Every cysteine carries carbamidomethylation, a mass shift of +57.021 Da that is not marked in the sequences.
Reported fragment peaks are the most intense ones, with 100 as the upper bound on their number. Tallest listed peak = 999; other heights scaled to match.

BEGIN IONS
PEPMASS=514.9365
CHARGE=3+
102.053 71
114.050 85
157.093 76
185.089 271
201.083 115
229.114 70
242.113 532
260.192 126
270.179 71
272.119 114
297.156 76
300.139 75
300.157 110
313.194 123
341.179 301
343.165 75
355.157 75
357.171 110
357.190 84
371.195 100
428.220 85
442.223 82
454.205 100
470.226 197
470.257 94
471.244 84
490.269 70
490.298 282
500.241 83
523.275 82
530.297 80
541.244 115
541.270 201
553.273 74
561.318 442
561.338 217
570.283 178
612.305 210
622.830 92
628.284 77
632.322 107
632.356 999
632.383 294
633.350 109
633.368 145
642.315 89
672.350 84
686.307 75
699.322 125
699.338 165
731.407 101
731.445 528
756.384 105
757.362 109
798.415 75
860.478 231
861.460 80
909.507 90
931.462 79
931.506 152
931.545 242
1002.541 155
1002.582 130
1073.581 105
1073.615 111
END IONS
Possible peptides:
  [Acetyl]-AAGVEAAAEVAATEIK (99%)
Elemental formula: C66H111N17O25
Error: -3.9 ppm
Share of listed intensity explained: 39%
Backbone bonds with an ion: 10 of 15
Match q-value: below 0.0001
Organism: Homo sapiens
Interpreted peaks:
  260.192 y2
  561.318 y5
  632.356 y6
  860.478 y8
  931.506 y9
  1002.541 y10
  1073.581 y11
  185.089 b2
  242.113 b3
  341.179 b4
  470.226 b5
  541.270 b6
  612.305 b7

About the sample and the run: Species sampled: Homo sapiens. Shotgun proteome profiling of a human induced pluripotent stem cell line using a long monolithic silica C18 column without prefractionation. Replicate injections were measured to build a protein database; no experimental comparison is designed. The sample: material: induced pluripotent stem cells; strain: 32R1-P32. Digestion was done with trypsin. Mass spectrometer used: TripleTOF 5600.